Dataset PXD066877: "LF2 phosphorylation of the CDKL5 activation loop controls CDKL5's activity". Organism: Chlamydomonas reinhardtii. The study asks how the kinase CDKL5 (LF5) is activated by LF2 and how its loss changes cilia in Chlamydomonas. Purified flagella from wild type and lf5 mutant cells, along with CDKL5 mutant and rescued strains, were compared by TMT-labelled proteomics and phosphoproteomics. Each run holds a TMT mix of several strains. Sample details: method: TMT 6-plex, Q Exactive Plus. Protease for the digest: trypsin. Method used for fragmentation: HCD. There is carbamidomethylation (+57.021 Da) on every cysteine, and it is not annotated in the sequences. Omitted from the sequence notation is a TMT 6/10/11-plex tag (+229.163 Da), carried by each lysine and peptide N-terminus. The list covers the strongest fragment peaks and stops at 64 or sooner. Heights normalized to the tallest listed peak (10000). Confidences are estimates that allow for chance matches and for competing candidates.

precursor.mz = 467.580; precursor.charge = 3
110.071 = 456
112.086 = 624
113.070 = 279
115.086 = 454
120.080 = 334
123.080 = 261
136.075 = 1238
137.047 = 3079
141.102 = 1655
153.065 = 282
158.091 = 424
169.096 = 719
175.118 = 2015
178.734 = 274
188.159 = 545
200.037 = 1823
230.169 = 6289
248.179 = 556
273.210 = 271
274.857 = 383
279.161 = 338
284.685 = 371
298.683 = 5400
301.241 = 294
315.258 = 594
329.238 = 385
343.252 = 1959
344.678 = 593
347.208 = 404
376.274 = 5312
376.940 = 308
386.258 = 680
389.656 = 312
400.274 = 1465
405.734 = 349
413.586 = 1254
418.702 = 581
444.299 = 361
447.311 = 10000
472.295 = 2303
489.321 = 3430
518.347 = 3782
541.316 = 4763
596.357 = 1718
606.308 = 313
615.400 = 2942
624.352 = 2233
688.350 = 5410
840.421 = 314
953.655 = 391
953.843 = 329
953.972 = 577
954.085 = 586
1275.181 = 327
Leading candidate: LES(+79.97)M(+15.99)PAAK
Conf.: 99%
Could also be: -
Modified residues: phosphorylation on S3 and oxidation on M4
Chemical formula: C52[13C]8H104N11[15N]2O20PS
Calculated monoisotopic mass: 1399.7188 Da
Matched intensity: 56%
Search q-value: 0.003
Source protein: Uncharacterized protein (CHLRE_07g325751v5, A0A2K3DJH0)
Location: 648-655
Species: Chlamydomonas reinhardtii
Observed mass: 1399.718 Da
Residues whose order the peaks leave open: S3-M4
Peaks accounted for:
ion	m/z
PA-CO internal	141.102
PA internal	169.096
whole tag	230.169
a1	315.258
b1	343.252
y1	376.274
a2	444.299
y2	447.311
b2	472.295
y3	518.347
b3-H3PO4	541.316
y4	615.400
b4-H3PO4	688.350